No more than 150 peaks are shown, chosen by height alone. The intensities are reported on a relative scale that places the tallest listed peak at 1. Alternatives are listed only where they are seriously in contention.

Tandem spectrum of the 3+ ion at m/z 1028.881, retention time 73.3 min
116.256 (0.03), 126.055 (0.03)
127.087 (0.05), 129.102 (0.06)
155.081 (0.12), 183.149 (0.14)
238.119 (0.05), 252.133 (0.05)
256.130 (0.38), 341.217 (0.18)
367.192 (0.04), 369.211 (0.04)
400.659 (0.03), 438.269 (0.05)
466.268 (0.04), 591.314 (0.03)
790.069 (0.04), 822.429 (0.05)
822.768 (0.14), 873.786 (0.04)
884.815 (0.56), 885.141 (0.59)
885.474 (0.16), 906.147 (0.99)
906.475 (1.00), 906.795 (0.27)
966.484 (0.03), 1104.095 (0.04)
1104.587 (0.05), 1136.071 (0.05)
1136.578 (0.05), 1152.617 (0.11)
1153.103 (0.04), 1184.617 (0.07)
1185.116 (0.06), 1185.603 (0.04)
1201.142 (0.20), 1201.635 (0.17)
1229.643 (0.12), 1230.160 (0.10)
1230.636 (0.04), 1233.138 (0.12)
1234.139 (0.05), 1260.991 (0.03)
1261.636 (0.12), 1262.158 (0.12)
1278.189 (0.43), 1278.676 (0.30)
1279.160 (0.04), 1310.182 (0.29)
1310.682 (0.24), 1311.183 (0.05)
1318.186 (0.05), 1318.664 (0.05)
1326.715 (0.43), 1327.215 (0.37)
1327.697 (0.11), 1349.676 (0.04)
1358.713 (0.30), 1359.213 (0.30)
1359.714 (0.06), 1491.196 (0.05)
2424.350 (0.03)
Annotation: {"966.484": "y15++", "1136.071": "y18++", "1184.617": "y19++", "1233.138": "y20++", "1261.636": "y21++", "1310.182": "y22++", "1358.713": "y23++", "256.130": "b3", "369.211": "b4", "466.268": "b5", "1104.095": "y18-CH4SO++", "1152.617": "y19-CH4SO++", "1201.142": "y20-CH4SO++", "1278.189": "y22-CH4SO++", "1326.715": "y23-CH4SO++", "1349.676": "y23-H2O++", "238.119": "b3-H2O", "341.217": "a4", "438.269": "a5", "252.133": "internal-PPG", "1104.587": "y18-CH4SO++ isotope", "1136.578": "y18++ isotope", "1185.116": "y19++ isotope", "1201.635": "y20-CH4SO++ isotope", "1310.682": "y22++ isotope", "1311.183": "y22++ 2nd isotope", "1327.215": "y23-CH4SO++ isotope", "1359.213": "y23++ isotope", "1359.714": "y23++ 2nd isotope"}
Top candidate: TGPLPPGPPPEIVIYQELRM[Oxidation]EAFVVYR
Estimated probability: 60%
Alternative assignments: none close
Precursor neutral mass: 3083.621 Da

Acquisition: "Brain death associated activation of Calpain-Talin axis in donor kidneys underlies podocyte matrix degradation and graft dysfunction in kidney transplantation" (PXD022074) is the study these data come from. The sample originates from Homo sapiens. The study asks whether proteolytic degradation of podocyte cytoskeletal proteins in kidneys donated after brain death relates to post-transplant graft dysfunction. Pooled donor kidney biopsies from suboptimal and good outcome groups were separated by SDS-PAGE, and gel lanes were cut into slices for protein topography and migration analysis (PROTOMAP). Each pool was run in two aliquot lanes. Experimental condition: run type: fraction series; material: kidney cortex biopsy, pooled; fraction: gel slice 16. The protein sample was treated with trypsin for digestion. MS/MS acquired on Q Exactive HF.